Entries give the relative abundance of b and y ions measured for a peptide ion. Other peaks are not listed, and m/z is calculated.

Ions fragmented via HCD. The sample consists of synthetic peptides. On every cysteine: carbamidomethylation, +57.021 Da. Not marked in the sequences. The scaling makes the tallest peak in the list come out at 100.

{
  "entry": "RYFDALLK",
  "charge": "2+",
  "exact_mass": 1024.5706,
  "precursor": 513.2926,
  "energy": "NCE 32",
  "x": [147.1128, 260.1969, 327.1557, 373.2809, 444.3181, 467.2401, 582.2671, 653.3042, 706.4134, 766.3882, 869.4767, 879.4723],
  "y": [43, 27, 2, 2, 10, 2, 43, 63, 1, 100, 1, 33],
  "label": ["y1", "y2", "b5^2+", "y3", "y4", "b3", "b4", "b5", "y6", "b6", "y7", "b7"]
}

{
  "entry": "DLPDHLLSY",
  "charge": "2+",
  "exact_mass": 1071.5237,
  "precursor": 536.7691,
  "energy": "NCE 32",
  "x": [182.0812, 229.1183, 269.1132, 382.1973, 422.7136, 446.2322, 479.2556, 495.2813, 578.2569, 632.3402, 691.3409, 747.3672, 804.4250, 844.4199, 891.4570],
  "y": [100, 33, 100, 3, 44, 2, 4, 1, 18, 12, 43, 5, 28, 84, 12],
  "label": ["y1", "b2", "y2", "y3", "y7^2+", "b8^2+", "y8^2+", "y4", "b5", "y5", "b6", "y6", "b7", "y7", "b8"]
}

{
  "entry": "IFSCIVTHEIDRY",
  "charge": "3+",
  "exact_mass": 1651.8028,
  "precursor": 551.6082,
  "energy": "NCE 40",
  "x": [182.0812, 261.1598, 338.1823, 416.7010, 453.2092, 467.2249, 508.2224, 516.7591, 566.2933, 573.3011, 653.3165, 695.3359, 696.8325, 770.3666, 832.3948, 933.4424, 1032.5109, 1145.5950, 1305.6256, 1392.6576],
  "y": [22, 18, 71, 36, 14, 32, 5, 12, 37, 10, 13, 54, 16, 22, 54, 100, 71, 24, 5, 1],
  "label": ["y1", "b2", "y2", "y6^2+", "y3", "y7^2+", "b4", "y8^2+", "y4", "y9^2+", "y10^2+", "y5", "y11^2+", "y12^2+", "y6", "y7", "y8", "y9", "y10", "y11"]
}

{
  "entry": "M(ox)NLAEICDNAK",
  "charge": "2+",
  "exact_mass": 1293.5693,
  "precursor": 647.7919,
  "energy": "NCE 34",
  "x": [147.1128, 218.1499, 262.0856, 332.1928, 375.1697, 446.2068, 447.2198, 575.2494, 607.2504, 720.3345, 849.3771, 920.4142, 1033.4983, 1147.5413],
  "y": [12, 11, 100, 25, 53, 7, 22, 3, 49, 39, 38, 70, 20, 5],
  "label": ["y1", "y2", "b2", "y3", "b3", "b4", "y4", "b5", "y5", "y6", "y7", "y8", "y9", "y10"]
}

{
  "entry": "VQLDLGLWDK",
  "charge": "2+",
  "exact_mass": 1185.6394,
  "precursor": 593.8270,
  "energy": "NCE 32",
  "x": [147.1128, 228.1343, 262.1397, 341.2183, 448.2191, 456.2453, 561.3031, 618.3246, 731.4086, 846.4356, 959.5197, 1087.5782],
  "y": [5, 65, 11, 4, 29, 3, 7, 29, 33, 40, 100, 5],
  "label": ["y1", "b2", "y2", "b3", "y3", "b4", "y4", "y5", "y6", "y7", "y8", "y9"]
}

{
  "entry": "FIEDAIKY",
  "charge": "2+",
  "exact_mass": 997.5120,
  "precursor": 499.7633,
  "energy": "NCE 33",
  "x": [182.0812, 261.1598, 310.1761, 390.2024, 423.2602, 426.2291, 494.2973, 505.2293, 576.2664, 609.3243, 738.3668, 851.4509],
  "y": [17, 31, 100, 3, 11, 1, 11, 3, 5, 13, 52, 11],
  "label": ["y1", "b2", "y2", "b3", "y3", "y7^2+", "y4", "b4", "b5", "y5", "y6", "y7"]
}

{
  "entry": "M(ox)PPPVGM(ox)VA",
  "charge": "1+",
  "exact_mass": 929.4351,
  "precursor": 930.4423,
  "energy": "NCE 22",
  "x": [245.0954, 342.1482, 538.2694, 589.3014, 595.2908, 686.3542, 742.3262, 783.4069, 841.3947],
  "y": [1, 2, 8, 2, 4, 100, 5, 7, 17],
  "label": ["b2", "b3", "b5", "y6", "b6", "y7", "b7", "y8", "b8"]
}

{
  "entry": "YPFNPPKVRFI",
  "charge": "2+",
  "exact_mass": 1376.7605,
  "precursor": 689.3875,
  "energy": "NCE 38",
  "x": [132.1019, 261.1234, 380.2474, 408.1918, 428.7738, 435.2714, 485.7953, 522.2347, 534.3398, 559.3295, 607.8558, 662.4348, 759.4875, 856.5403, 970.5833, 1117.6517, 1214.7045],
  "y": [1, 20, 10, 7, 19, 5, 3, 6, 7, 2, 4, 5, 37, 100, 32, 31, 3],
  "label": ["y1", "b2", "y6^2+", "b3", "y7^2+", "y3", "y8^2+", "b4", "y4", "y9^2+", "y10^2+", "y5", "y6", "y7", "y8", "y9", "y10"]
}

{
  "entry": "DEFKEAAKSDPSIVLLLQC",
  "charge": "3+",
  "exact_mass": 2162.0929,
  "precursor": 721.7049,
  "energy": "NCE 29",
  "x": [179.0485, 245.0768, 307.1071, 392.1452, 420.1911, 520.2402, 533.2752, 561.2591, 646.3593, 649.2828, 653.3015, 709.8436, 720.3199, 759.3777, 791.3570, 815.9198, 872.4618, 919.4520, 929.0038, 993.0331, 1006.4840, 1121.5110, 1418.6798, 1517.7482],
  "y": [100, 9, 30, 4, 9, 2, 2, 3, 1, 4, 4, 21, 7, 40, 10, 45, 21, 3, 4, 2, 1, 6, 1, 1],
  "label": ["y1", "b2", "y2", "b3", "y3", "b4", "y4", "b10^2+", "y5", "b5", "b12^2+", "b13^2+", "b6", "b14^2+", "b7", "b15^2+", "b16^2+", "b8", "b17^2+", "b18^2+", "b9", "b10", "b13", "b14"]
}

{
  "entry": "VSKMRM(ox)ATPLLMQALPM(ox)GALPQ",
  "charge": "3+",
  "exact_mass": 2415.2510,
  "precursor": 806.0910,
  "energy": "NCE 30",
  "x": [147.0764, 244.1292, 357.2133, 622.8463, 688.3666, 729.3600, 752.3959, 787.9144, 844.4564, 921.4645, 995.0112, 1030.5298, 1087.0719, 1244.6853, 1687.9056],
  "y": [14, 100, 4, 2, 1, 3, 4, 7, 7, 2, 1, 4, 2, 1, 4],
  "label": ["y1", "y2", "y3", "b11^2+", "b12^2+", "y7", "b13^2+", "b14^2+", "b15^2+", "b8", "b18^2+", "b19^2+", "b20^2+", "b11", "b15"]
}

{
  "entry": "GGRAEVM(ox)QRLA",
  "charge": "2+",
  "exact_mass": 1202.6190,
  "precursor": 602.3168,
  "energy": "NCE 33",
  "x": [115.0502, 203.1390, 271.1513, 359.2401, 423.2003, 501.2509, 557.7929, 634.3341, 717.3348, 733.4025, 862.4451, 933.4822],
  "y": [16, 25, 75, 18, 14, 100, 34, 43, 41, 45, 32, 45],
  "label": ["b2", "y2", "b3", "y3", "b8^2+", "b9^2+", "b10^2+", "y5", "b7", "y6", "y7", "y8"]
}

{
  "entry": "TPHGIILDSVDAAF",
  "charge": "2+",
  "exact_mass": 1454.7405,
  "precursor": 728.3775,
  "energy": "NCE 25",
  "x": [166.0863, 237.1234, 308.1605, 424.2372, 467.7533, 506.2722, 517.2875, 574.8010, 610.3195, 619.3562, 645.8381, 732.4403, 847.4672, 934.4993, 950.4829, 1033.5676, 1148.5946, 1219.6317, 1290.6688],
  "y": [23, 32, 5, 3, 9, 4, 6, 100, 53, 11, 20, 11, 10, 10, 5, 8, 13, 17, 7],
  "label": ["y1", "y2", "y3", "b8^2+", "b9^2+", "b5", "b10^2+", "b11^2+", "b12^2+", "b6", "b13^2+", "b7", "b8", "b9", "y9", "b10", "b11", "b12", "b13"]
}

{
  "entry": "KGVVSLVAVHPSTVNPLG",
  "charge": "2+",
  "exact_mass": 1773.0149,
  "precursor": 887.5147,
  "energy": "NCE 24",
  "x": [286.1761, 384.2605, 400.2191, 683.4450, 744.9303, 745.4223, 784.4199, 793.4567, 849.9987, 853.5505, 921.4789, 990.6095, 1091.5844],
  "y": [56, 11, 22, 22, 100, 44, 44, 22, 78, 33, 22, 44, 11],
  "label": ["y3", "b4", "y4", "b7", "b15^2+", "y15^2+", "y8", "b16^2+", "b17^2+", "b9", "y9", "b10", "y11"]
}